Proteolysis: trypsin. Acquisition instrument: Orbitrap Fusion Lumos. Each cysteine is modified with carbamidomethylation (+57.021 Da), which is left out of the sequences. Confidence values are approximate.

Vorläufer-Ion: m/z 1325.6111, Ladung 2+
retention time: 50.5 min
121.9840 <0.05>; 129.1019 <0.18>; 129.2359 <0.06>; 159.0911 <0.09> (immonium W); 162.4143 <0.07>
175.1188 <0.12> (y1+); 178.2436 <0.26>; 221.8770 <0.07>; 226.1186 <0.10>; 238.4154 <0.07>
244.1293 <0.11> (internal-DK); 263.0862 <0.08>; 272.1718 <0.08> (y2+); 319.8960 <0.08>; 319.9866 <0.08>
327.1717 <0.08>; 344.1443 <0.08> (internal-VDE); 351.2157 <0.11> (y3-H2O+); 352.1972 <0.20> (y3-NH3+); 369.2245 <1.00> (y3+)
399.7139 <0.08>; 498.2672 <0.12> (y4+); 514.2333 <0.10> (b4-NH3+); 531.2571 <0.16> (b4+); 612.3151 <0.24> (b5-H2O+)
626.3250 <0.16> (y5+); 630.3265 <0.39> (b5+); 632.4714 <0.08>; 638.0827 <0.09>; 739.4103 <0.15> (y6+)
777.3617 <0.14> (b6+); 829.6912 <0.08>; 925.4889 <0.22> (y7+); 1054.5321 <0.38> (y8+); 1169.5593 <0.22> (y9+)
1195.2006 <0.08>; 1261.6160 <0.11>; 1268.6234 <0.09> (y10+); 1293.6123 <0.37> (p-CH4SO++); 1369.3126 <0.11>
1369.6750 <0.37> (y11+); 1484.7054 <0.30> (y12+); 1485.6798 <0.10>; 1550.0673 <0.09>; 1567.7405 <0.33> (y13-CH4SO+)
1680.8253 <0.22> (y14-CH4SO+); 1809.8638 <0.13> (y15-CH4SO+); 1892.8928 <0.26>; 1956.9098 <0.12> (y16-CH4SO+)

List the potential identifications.
WTDKVM(+15.99)ELM(+15.99)DTVDEWIQEPPR, 99%

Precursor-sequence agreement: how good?
That is an error of -0.5 ppm, since the calculated m/z is 1325.6118.

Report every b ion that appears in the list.
b4, b5 and b6.

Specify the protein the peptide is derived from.
Elongation factor Tu (tuf, A0A2A6EK37), residues 186 to 206.